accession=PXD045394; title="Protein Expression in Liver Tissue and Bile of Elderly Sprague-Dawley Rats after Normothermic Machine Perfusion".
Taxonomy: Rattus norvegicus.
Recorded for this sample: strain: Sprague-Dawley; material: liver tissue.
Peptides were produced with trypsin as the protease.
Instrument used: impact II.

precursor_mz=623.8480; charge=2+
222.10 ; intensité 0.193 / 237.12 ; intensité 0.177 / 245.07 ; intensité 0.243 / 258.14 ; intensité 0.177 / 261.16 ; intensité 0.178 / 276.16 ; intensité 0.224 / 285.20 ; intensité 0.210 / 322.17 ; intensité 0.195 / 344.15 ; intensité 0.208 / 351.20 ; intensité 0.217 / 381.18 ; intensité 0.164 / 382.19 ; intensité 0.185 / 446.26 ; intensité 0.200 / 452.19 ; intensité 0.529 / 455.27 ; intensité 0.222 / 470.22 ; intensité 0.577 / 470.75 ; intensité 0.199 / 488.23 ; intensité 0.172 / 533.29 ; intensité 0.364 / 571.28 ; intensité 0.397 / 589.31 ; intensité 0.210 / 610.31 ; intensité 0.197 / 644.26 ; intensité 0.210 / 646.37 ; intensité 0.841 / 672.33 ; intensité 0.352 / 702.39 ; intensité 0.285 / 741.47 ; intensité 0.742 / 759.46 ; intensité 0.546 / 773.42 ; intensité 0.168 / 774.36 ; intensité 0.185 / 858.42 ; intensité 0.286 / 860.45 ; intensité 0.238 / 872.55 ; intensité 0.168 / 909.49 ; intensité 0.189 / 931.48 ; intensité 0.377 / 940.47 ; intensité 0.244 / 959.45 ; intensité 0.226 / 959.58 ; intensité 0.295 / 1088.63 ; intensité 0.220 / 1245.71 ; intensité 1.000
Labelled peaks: 276.16 is y2 +EK; 446.26 is y4 +VA; 533.29 is y5 +S; 646.37 is y6 +L; 759.46 is y7 +I; 872.55 is y8 +L; 959.58 is y9 +S; 1088.63 is y10 +E; 488.23 is b5; 258.14 is y2-H2O; 470.22 is b5-H2O
Peptide candidates:
#1 ASESLILSVAEK (99%)
Mods: none; Elemental formula: C54H95N13O20; Mass error: -0.1 ppm; Intensity explained: 32%; Backbone bonds with an ion: 8 of 11; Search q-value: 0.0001; Source protein: MIA SH3 domain ER export factor 3 (Mia3, A0ABK0LMS4); Position in protein: 969-980; Protein's organism: Rattus norvegicus; Observed mass: 1245.681 Da